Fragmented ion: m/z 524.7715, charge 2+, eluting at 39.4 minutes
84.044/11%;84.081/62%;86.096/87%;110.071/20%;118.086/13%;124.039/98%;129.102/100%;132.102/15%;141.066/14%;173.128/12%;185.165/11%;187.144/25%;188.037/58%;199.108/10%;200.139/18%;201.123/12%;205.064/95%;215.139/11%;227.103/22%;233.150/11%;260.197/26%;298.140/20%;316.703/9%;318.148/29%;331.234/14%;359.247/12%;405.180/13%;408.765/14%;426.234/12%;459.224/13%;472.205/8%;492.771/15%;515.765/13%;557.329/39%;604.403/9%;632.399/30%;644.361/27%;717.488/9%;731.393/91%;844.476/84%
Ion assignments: 84.044 = imm E-H2O | 84.081 = imm K-NH3 | 86.096 = imm L/I | 132.102 = y1 | 141.066 = b2-CH4SO | 173.128 = internal-IS-CO | 199.108 = internal-PE-CO | 200.139 = internal-AK | 201.123 = internal-IS | 205.064 = b2 | 227.103 = internal-PE | 260.197 = y2 | 298.140 = internal-PEA | 318.148 = b3 | 331.234 = y3 | 405.180 = b4 | 426.234 = internal-PEAK | 459.224 = b9 2+ | 492.771 = p-CH4SO 2+ | 515.765 = p-H2O 2+ | 557.329 = y5 | 644.361 = y6 | 731.393 = y7 | 844.476 = y8
Proposed peptides:
- GM(ox)ISSPEAKL - 0.99
Molecular formula: C44H77N11O16S | Precursor mass error: +1.3 ppm | Share of listed intensity explained: 63% | Backbone bonds with an ion: 7 of 9 | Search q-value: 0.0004 | Source protein: Nesprin-2 (SYNE2, Q8WXH0) | Location: 3318-3327 | Taxon: Homo sapiens | Neutral mass: 1047.528 Da

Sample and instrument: Origin (species): Homo sapiens. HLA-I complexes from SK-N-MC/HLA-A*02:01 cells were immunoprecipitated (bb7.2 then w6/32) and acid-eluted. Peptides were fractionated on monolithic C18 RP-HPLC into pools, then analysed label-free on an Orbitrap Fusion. The sample: run type: fraction series; strain: SK-N-MC expressing HLA-A*02:01; material: cells; health: Ewing sarcoma; treatment: interferon gamma; dose: 100 IU/mL; time: 24 h; extract: HLA class I peptides (bb7.2 immunoprecipitation); fraction: 7. The samples were not digested with a protease. The peptide ions were fragmented by HCD; the mass spectrometer was Orbitrap Fusion.